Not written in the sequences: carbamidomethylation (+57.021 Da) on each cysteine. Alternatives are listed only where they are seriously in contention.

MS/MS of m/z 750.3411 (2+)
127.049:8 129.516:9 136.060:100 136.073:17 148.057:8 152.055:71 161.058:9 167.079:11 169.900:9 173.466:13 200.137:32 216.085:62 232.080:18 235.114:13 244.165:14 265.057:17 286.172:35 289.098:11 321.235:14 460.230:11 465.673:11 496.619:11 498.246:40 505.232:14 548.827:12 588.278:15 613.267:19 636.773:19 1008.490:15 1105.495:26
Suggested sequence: no confident match
Measured neutral mass: 1498.668 Da

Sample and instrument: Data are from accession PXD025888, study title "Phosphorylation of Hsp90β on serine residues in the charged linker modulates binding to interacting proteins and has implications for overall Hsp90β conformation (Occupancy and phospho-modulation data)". The sample derives from Homo sapiens. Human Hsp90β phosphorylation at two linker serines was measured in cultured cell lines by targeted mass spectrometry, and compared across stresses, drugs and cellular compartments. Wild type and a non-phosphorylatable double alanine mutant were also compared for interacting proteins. The measurements were made on Orbitrap Fusion.